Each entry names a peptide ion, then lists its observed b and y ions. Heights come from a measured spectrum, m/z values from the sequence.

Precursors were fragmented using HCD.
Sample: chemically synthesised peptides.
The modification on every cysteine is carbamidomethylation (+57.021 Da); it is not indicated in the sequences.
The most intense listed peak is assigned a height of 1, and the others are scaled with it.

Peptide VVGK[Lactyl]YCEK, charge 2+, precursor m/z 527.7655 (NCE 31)
<peaks>
147.11 <0.358> <y1>
199.14 <1.000> <b2>
256.17 <0.158> <b3>
276.16 <0.168> <y2>
456.28 <0.007> <b4>
619.34 <0.010> <b5>
856.39 <0.235> <y6>
</peaks>

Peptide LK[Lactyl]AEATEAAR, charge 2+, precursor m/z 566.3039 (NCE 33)
<peaks>
175.12 <0.040> <y1>
246.16 <0.012> <y2>
314.21 <0.192> <b2>
317.19 <0.043> <y3>
385.24 <0.062> <b3>
446.24 <0.023> <y4>
509.76 <0.053> <y9^2>
514.29 <0.009> <b4>
547.28 <0.076> <y5>
585.32 <0.002> <b5>
618.32 <0.168> <y6>
686.37 <0.001> <b6>
747.36 <0.256> <y7>
815.41 <0.001> <b7>
818.40 <1.000> <y8>
1018.52 <0.080> <y9>
</peaks>

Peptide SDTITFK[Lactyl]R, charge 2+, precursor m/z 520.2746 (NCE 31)
<peaks>
175.12 <0.201> <y1>
203.07 <0.243> <b2>
304.11 <0.316> <b3>
312.18 <0.026> <y4^2>
368.72 <0.006> <y5^2>
375.24 <0.062> <y2>
417.20 <0.013> <b4>
419.25 <0.007> <y6^2>
518.25 <0.010> <b5>
522.30 <0.331> <y3>
623.35 <1.000> <y4>
736.44 <0.250> <y5>
837.48 <0.190> <y6>
952.51 <0.017> <y7>
</peaks>

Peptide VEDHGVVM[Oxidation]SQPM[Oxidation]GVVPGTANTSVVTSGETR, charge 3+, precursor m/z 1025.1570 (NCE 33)
<peaks>
175.12 <0.165> <y1>
276.17 <0.051> <y2>
637.29 <0.061> <b6>
650.31 <0.044> <y6>
700.30 <0.054> <b13^2>
736.36 <0.093> <b7>
738.87 <0.276> <y15^2>
749.38 <0.117> <y7>
848.45 <0.087> <y8>
883.40 <0.053> <b8>
935.48 <0.143> <y9>
970.43 <0.042> <b9>
1036.53 <0.101> <y10>
1098.49 <0.391> <b10>
1150.57 <0.126> <y11>
1221.61 <0.072> <y12>
1379.68 <0.075> <y14>
1476.73 <1.000> <y15>
1575.80 <0.076> <y16>
1597.73 <0.071> <b15>
</peaks>

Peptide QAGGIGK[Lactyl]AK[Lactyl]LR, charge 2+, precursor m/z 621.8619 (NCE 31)
<peaks>
175.12 <0.247> <y1>
200.10 <0.207> <b2>
257.12 <0.047> <b3>
288.20 <0.152> <y2>
314.15 <0.089> <b4>
342.69 <0.004> <b7^2>
380.24 <0.014> <y5^2>
408.75 <0.046> <y6^2>
427.23 <0.038> <b5>
465.29 <0.011> <y7^2>
484.25 <0.033> <b6>
488.32 <0.162> <y3>
493.80 <0.006> <y8^2>
522.31 <0.015> <y9^2>
557.83 <0.006> <y10^2>
559.36 <0.464> <y4>
759.47 <0.162> <y5>
816.49 <1.000> <y6>
929.58 <0.098> <y7>
986.60 <0.119> <y8>
1043.62 <0.510> <y9>
1114.66 <0.068> <y10>
</peaks>

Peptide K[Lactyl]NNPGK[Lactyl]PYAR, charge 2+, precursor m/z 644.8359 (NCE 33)
<peaks>
175.12 <0.256> <y1>
246.16 <0.038> <y2>
315.17 <0.285> <b2>
429.21 <0.201> <b3>
430.73 <0.062> <y7^2>
506.27 <0.543> <y4>
706.39 <0.060> <y5>
763.41 <0.328> <y6>
783.40 <0.050> <b6>
860.46 <1.000> <y7>
974.51 <0.397> <y8>
1088.55 <0.187> <y9>
</peaks>

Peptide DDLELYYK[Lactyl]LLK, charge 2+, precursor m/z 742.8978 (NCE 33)
<peaks>
147.11 <0.573> <y1>
231.06 <0.624> <b2>
260.20 <0.254> <y2>
344.15 <0.529> <b3>
373.28 <0.311> <y3>
473.19 <0.318> <b4>
573.40 <0.421> <y4>
736.46 <0.462> <y5>
899.52 <1.000> <y6>
1012.61 <0.831> <y7>
1141.65 <0.484> <y8>
</peaks>

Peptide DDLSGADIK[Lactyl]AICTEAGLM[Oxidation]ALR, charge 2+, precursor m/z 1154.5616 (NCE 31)
<peaks>
175.12 <0.413> <y1>
231.06 <0.259> <b2>
288.20 <1.000> <y2>
344.15 <0.500> <b3>
359.24 <0.192> <y3>
431.18 <0.421> <b4>
506.28 <0.651> <y4>
619.36 <0.577> <y5>
676.38 <0.924> <y6>
747.42 <0.451> <y7>
816.87 <0.465> <b15^2>
876.46 <0.252> <y8>
1058.50 <0.646> <b10>
</peaks>

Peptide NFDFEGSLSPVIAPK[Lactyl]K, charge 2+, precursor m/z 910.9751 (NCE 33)
<peaks>
147.11 <0.098> <y1>
262.12 <0.403> <b2>
347.23 <0.145> <y2>
377.15 <0.351> <b3>
444.28 <1.000> <y3>
515.32 <0.442> <y4>
524.21 <0.048> <b4>
628.40 <0.085> <y5>
653.26 <0.035> <b5>
797.31 <0.038> <b7>
824.52 <0.292> <y7>
911.56 <0.302> <y8>
1024.64 <0.083> <y9>
1111.67 <0.056> <y10>
1168.69 <0.219> <y11>
1297.74 <0.093> <y12>
1444.80 <0.059> <y13>
1559.83 <0.056> <y14>
</peaks>

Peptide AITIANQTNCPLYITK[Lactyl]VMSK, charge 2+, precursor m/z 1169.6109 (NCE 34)
<peaks>
147.11 <0.198> <y1>
185.13 <0.494> <b2>
234.14 <0.294> <y2>
286.18 <1.000> <b3>
365.19 <0.584> <y3>
399.26 <0.146> <b4>
464.25 <0.399> <y4>
470.30 <0.082> <b5>
584.34 <0.055> <b6>
664.37 <0.360> <y5>
712.40 <0.103> <b7>
765.42 <0.709> <y6>
878.50 <0.418> <y7>
1041.56 <0.301> <y8>
1184.57 <0.051> <b11>
1251.70 <0.733> <y10>
1874.97 <0.046> <b16>
</peaks>

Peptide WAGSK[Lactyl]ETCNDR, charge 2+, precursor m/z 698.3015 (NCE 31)
<peaks>
175.12 <1.000> <y1>
258.12 <0.545> <b2>
290.15 <0.102> <y2>
315.15 <0.183> <b3>
366.17 <0.032> <b6^2>
397.66 <0.027> <y6^2>
402.18 <0.083> <b4>
404.19 <0.127> <y3>
569.74 <0.071> <y9^2>
602.29 <0.056> <b5>
1138.48 <0.257> <y9>
</peaks>